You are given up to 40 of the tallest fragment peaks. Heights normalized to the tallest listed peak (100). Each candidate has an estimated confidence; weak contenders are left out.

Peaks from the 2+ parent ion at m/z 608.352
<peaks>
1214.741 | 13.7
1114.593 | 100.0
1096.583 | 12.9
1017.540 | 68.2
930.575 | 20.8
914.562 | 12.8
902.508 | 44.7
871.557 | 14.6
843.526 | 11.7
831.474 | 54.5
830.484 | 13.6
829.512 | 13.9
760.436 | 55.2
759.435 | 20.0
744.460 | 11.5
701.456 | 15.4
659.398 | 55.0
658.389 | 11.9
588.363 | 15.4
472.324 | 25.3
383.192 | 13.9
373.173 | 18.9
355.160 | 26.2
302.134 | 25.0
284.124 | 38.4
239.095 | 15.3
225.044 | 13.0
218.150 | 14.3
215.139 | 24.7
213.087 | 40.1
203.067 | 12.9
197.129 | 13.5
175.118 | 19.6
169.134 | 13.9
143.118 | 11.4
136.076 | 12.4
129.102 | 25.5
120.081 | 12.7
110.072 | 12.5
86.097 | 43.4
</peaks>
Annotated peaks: 218.150 is y(2), 744.460 is y(6), 843.526 is y(7), 914.562 is y(8), 203.067 is b(2), 302.134 is b(3), 373.173 is b(4), 129.102 is y(1)-18, 284.124 is b(3)-18, 355.160 is b(4)-18, 86.097 is immonium L/I
Interpretation: SDVAVLK[+43.0058]IEAK
Match confidence: 0.85
Molecular formula: C53H94N14O18; Monoisotopic mass: 1214.6871 Da; Share of listed intensity explained: 24%; Backbone bonds with an ion: 5 of 10; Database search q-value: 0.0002; Neutral mass: 1214.689 Da; Stretches of unproven order: S1-D2, L6-E9, A10-K11

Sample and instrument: Sample source (organism): Pseudomonas aeruginosa BWHPSA046. Recorded for this sample: strain: PAO1; material: total cell lysate; extract: streptavidin enrichment of desthiobiotin-clicked proteins. Protease: trypsin. Recorded on Q Exactive Plus. Fragments with a clear isotope pattern were recalculated as singly charged ions.